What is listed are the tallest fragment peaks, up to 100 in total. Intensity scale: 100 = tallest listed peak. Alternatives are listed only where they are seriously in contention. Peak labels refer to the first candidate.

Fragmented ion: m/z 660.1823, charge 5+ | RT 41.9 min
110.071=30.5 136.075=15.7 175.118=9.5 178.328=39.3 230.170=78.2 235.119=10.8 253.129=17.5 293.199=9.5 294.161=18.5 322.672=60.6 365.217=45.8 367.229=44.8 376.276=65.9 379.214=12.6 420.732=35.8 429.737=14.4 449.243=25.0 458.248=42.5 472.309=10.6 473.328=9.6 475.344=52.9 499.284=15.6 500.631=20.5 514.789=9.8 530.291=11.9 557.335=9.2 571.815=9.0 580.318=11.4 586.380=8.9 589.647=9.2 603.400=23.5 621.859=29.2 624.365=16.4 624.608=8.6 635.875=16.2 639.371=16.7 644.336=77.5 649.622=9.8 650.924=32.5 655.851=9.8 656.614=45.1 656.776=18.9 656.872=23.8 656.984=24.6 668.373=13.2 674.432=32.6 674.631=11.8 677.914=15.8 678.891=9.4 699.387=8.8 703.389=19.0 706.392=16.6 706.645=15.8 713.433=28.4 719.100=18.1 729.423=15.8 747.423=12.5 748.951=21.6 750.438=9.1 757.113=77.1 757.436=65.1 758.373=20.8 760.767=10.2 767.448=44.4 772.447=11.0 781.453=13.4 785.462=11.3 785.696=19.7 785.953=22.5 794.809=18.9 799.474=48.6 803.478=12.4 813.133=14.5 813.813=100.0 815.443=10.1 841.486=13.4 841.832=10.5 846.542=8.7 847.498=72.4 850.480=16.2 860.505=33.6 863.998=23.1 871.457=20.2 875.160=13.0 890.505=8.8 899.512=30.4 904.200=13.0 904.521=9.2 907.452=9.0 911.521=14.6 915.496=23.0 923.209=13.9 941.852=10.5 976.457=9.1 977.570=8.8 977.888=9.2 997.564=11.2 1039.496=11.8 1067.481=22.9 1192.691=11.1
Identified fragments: y(1) (376.276); y(2) (475.344); y(3) (603.400); y(5) (803.478); y(6) (860.505); y(7) (997.564); y(7)^2 (499.284); y(8)^2 (677.914); y(9)^2 (713.433); y(10)^2 (748.951); y(11)^2 (799.474); y(12)^2 (863.998); y(13)^2 (899.512); y(14)^3 (719.100); y(15)^3 (757.113); y(16)^3 (794.809); y(17)^3 (813.813); y(18)^3 (847.498); y(20)^3 (904.200); y(21)^3 (923.209); y(22)^3 (977.570); b(1) (367.229); b(2) (530.291); b(3)^2 (294.161); b(4) (644.336); b(4)^2 (322.672); b(5)^2 (379.214); b(6)^2 (429.737); b(7) (915.496); b(7)^2 (458.248); b(8)^2 (514.789); b(9)^2 (571.815); b(10)^2 (750.438); b(10)^3 (500.631); b(11)^2 (785.953); b(12)^2 (850.480); b(16)^3 (767.448); b(17)^3 (813.133); b(19)^3 (875.160); y(3)-NH3 (586.380); y(13)-H2O^2 (890.505); b(6)-H2O^2 (420.732); b(7)-H2O^2 (449.243); precursor-NH3^5 (656.776); int. NK(+229.16) (472.309); H immonium (110.071); Y immonium (136.075); tag ion (230.170)
Peptide: (+229.16)-HYGGLTGLNK(+229.16)AETAAK(+229.16)HGEAQVK(+229.16)
Posterior probability: 99%
Lower-ranked matches: nothing close
Formula: C135[13C]16H246N36[15N]4O41; Calculated monoisotopic mass: 3295.8812 Da; Mass error: -1.9 ppm; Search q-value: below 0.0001; Order not shown by the fragments: none

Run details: Biological source: Homo sapiens. Sample details: material: cultured cells. Protease for the digest: trypsin. Fragmentation by HCD; spectra measured on Orbitrap Fusion Lumos.